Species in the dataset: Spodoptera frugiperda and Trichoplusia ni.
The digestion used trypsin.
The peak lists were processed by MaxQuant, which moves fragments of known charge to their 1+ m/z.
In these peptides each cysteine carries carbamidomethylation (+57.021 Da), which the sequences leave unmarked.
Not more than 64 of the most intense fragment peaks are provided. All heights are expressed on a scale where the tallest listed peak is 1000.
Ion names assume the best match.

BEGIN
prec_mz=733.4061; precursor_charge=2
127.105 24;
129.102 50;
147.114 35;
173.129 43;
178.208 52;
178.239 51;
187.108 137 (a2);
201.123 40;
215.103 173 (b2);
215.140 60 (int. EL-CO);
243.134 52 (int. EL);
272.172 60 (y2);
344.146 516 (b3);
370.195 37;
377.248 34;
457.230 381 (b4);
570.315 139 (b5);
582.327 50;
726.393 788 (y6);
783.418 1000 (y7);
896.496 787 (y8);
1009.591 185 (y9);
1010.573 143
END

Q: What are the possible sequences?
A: DVELILGPPPYPR
Estimated confidence: 99%

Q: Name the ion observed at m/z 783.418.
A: The m/z 783.418 peak is y7, meaning the last 7 residues (GPPPYPR), charge 1+.

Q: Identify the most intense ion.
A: mz=783.418; ion=y7; description=the last 7 residues (GPPPYPR), charge 1+

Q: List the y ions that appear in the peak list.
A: y2, y6, y7, y8 and y9.